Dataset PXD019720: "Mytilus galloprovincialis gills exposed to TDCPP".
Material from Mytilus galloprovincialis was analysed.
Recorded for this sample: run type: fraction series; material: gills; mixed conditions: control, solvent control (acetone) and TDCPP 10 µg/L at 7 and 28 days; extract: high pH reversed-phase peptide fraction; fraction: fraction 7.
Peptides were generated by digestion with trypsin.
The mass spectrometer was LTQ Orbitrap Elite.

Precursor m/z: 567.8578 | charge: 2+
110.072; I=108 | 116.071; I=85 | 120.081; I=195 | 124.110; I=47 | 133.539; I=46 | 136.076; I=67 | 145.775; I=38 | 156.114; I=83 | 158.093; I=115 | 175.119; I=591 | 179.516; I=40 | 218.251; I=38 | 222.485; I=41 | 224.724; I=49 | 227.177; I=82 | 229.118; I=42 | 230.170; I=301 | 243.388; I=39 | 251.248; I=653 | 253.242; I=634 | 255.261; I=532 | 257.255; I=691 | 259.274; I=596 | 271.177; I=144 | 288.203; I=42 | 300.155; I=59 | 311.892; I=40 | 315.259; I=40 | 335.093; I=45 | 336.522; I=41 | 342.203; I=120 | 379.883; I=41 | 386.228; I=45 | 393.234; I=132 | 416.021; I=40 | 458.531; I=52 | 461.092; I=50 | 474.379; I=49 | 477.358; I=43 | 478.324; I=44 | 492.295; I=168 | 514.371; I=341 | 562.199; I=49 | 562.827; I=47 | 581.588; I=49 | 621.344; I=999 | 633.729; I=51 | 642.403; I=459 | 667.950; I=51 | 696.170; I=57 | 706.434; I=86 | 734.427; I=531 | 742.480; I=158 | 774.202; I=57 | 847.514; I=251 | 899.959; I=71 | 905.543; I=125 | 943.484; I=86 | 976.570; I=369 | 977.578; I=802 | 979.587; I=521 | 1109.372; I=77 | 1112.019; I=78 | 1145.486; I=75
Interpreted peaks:
mz,ion
136.076,imm(Y)
158.093,y1-NH3
175.119,y1
230.170,tag ion
271.177,y2-NH3
288.203,y2
342.203,internal LDL
393.234,b1
478.324,a2
514.371,y4
621.344,b3
706.434,a4
734.427,b4
742.480,y6
847.514,b5
Peptide: (tmt)-YLDLLLR [0.90]
Modifications: a TMT 6/10/11-plex tag on the N-terminus
Chemical formula: C51[13C]4H92N11[15N]O13
Precursor mass error: -0.1 ppm
Neutral mass: 1133.701 Da
Stretches of unproven order: L2-D3